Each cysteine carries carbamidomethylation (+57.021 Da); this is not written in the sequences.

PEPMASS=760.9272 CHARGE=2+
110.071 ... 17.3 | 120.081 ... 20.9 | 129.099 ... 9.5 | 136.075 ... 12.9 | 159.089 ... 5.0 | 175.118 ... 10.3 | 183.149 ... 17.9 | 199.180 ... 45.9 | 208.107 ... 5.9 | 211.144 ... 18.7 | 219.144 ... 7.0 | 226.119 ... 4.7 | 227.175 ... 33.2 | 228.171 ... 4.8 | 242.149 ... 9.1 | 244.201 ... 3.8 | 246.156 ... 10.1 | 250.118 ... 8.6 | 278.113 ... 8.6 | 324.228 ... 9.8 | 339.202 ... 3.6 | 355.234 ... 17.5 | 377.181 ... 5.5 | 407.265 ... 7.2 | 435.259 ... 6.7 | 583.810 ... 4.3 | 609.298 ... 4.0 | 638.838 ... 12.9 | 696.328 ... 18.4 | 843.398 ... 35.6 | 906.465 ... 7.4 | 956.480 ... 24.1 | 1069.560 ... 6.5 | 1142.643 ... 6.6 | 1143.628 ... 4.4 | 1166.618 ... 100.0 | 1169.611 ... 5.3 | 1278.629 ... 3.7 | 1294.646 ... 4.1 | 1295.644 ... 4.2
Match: LLQPIIFSSFEAR
How sure: 0.99
Error: -0.0 ppm | Backbone bonds with an ion: 9 of 12 | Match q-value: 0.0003 | Observed mass: 1519.840 Da
Ion assignments:
F immonium: 120.08
y1: 175.12
PI-CO internal: 183.15
a2: 199.18
PI internal: 211.14
QP internal: 226.12
b2: 227.18
LQ internal: 242.15
y2: 246.16
PII internal: 324.23
LQP internal: 339.20
b3: 355.23
b4-NH3: 435.26
y10++: 583.81
y5: 609.30
y11-H2O++: 638.84
y6: 696.33
y7: 843.40
y8: 956.48
y9: 1069.56
y10: 1166.62

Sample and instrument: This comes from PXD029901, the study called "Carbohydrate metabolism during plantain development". The origin of the sample is Musa AAB Group. Fruit pulp proteomes of two plantain banana cultivars were followed from bunch emergence to maturity to study starch and sugar synthesis and breakdown. Five plants per cultivar were sampled repeatedly, one fruit per plant, at successive weeks after bunch emergence (6 to 12 weeks analysed by proteomics), combined with metabolite quantification and flux modelling. Sample details: material: fruit pulp; extract: phenol extraction, ammonium acetate precipitation, tryptic digest. Protease for the digest: trypsin. Instrument | Q Exactive.